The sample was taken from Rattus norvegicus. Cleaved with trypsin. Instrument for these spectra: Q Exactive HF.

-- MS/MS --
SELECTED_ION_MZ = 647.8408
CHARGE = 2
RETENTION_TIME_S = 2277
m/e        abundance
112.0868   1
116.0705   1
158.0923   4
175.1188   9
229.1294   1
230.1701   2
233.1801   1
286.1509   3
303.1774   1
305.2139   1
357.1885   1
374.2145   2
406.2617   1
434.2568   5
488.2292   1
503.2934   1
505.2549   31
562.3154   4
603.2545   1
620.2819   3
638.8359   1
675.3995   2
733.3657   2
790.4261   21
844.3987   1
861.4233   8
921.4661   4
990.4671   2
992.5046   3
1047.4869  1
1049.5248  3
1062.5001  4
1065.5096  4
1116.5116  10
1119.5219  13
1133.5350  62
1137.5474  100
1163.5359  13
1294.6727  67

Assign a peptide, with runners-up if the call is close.
(+304.21)-EQLDMAGAR (0.99)

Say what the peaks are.
y1 = 175.12, y3 = 303.18, y4 = 374.21, y5 = 505.25, y6 = 620.28, y7 = 733.37, y8 = 861.42, b1 = 434.26, b2 = 562.32, b3 = 675.40, b4 = 790.43, b5 = 921.47, b6 = 992.50, b7 = 1049.52, y1-NH3 = 158.09, y2-NH3 = 229.13, y3-NH3 = 286.15, y4-NH3 = 357.19, y5-NH3 = 488.23, y6-NH3 = 603.25, y8-NH3 = 844.40, a1 = 406.26, parent-H2O++ = 638.84, parent = 1294.67, immonium R-NH3 = 112.09, cleaved tag = 305.21

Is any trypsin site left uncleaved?
None were missed.